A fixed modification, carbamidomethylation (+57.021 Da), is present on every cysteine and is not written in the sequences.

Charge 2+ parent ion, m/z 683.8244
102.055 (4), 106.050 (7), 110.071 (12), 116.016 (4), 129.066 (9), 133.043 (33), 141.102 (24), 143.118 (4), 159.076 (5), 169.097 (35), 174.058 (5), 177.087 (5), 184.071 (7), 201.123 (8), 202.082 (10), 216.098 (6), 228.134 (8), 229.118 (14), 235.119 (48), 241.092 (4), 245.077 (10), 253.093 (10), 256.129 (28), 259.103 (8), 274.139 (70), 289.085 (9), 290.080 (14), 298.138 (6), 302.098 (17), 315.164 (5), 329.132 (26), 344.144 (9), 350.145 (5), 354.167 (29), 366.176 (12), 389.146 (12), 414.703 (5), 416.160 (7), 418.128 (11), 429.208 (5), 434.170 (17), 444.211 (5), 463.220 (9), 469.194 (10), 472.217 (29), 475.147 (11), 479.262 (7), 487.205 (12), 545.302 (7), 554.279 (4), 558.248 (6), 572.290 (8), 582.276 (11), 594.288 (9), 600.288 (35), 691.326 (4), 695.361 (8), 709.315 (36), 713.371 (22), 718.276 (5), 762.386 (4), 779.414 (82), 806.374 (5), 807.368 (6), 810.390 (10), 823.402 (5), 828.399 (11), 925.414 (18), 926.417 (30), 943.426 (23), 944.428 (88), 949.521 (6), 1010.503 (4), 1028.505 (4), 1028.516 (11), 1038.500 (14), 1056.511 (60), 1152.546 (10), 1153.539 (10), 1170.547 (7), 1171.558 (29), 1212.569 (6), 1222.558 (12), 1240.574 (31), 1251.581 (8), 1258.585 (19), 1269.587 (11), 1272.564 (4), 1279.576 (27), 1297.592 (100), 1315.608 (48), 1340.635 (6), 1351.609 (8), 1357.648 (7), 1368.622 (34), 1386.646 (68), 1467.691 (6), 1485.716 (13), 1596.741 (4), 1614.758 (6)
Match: [Acetyl]-MDEGIPHLQER (90%)
Explained intensity: 9%
Bonds covered: 6 of 10
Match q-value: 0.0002
Precursor neutral mass: 1365.634 Da
Peak assignments: y4 at 545.302, y6 at 779.414, y8 at 949.521, b1 at 174.058, b2 at 289.085, b3 at 418.128, b4 at 475.147, y6-NH3 at 762.386, Imm-E at 102.055, Imm-H at 110.071

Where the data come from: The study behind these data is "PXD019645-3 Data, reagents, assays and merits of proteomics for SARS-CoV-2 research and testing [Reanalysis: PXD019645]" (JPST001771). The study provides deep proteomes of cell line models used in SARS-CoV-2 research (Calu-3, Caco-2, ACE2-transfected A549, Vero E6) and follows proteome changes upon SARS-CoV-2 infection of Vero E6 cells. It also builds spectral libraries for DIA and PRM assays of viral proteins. Sample details: material: cells. Protease for the digest: trypsin. Acquisition instrument: Orbitrap Fusion Lumos.